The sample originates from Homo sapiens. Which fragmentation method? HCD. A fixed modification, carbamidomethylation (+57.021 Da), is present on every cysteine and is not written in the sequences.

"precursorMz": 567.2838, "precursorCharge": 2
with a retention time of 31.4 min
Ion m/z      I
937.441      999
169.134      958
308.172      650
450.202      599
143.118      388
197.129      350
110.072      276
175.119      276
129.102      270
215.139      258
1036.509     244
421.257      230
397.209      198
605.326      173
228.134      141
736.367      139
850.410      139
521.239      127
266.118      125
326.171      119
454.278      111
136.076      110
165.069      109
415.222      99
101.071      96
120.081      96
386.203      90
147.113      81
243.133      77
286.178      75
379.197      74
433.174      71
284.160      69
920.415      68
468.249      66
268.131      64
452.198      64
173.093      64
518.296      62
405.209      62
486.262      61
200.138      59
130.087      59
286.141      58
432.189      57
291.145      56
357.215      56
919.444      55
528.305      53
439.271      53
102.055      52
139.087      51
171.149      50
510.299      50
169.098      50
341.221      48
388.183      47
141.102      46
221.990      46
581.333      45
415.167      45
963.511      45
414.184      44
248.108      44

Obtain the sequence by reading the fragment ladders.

The neutral mass calculated from the precursor m/z 567.2838 and charge 2+ is 1132.553 Da.

The y series is read from the C-terminus and starts from water plus a proton (19.018):
y1 175.119: +156.101 = R
y3 405.209: +230.090 = a gap (could be E + T, or M + V, in either order)
y4 518.296: +113.087 = L/I
y5 605.326: +87.030 = S
y6 736.367: +131.041 = M
y7 850.410: +114.043 = N
y8 937.441: +87.031 = S
y9 1036.509: +99.068 = V
Subtract the last y ion from the whole peptide (MH+): 97.05 = P

b ladder, starting at 1.007 for a proton, read from the N-terminus:
b2 197.129: +196.122 = a gap (could be P + V, in either order)
b3 284.160: +87.031 = S

Putting the steps together: PVSNMSL<gap 230.090>R. This is not a full sequence. L stands for leucine or isoleucine, which have the same mass.

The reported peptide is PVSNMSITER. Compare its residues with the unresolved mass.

- TE: calculated 230.090, observed 230.090
Its calculated mass is 1132.555 Da, and the precursor gives 1132.553.

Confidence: confident
Matched peaks:
ion	m/z
y8	937.44
a2	169.13
b2	197.13
y1	175.12
y9	1036.51
y5	605.33
y6	736.37
y7	850.41
b3	284.16
y8-NH3	920.42
y4	518.30
y3	405.21
int VSNM	432.19
imm(E)	102.06
y3-NH3	388.18